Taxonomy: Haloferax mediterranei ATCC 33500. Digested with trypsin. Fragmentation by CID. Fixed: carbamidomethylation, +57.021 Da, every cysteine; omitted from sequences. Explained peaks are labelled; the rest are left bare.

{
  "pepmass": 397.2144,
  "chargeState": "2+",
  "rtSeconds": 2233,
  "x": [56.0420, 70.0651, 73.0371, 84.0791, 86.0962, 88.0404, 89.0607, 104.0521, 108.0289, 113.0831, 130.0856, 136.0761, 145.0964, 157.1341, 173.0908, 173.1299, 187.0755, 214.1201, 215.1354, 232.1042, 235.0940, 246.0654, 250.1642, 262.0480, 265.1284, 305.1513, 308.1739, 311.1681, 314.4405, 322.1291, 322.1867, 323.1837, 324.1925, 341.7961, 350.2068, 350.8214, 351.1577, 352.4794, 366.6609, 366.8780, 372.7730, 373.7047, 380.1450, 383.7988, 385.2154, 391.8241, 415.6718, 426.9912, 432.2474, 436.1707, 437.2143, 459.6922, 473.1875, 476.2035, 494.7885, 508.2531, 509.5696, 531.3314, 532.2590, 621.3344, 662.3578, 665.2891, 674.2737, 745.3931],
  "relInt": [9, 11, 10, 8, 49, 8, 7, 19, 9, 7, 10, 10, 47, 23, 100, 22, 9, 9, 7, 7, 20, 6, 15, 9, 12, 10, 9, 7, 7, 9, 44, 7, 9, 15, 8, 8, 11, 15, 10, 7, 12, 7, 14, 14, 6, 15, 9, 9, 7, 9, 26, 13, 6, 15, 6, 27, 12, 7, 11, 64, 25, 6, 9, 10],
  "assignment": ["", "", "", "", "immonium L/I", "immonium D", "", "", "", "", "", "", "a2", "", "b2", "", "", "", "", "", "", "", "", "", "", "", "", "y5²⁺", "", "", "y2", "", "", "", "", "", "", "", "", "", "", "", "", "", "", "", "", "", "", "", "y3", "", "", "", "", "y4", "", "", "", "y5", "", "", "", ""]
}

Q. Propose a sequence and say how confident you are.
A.
  TAIADFR (prob. 90%)

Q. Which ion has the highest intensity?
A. m/z 173.0908 is assigned as b2, that is, the first 2 residues (TA), charge 1+.

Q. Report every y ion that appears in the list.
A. y2, y3, y4 and y5.

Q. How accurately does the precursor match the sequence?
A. The theoretical value, m/z 397.2138, yields a relative error of +1.6 ppm.

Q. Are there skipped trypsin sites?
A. None present.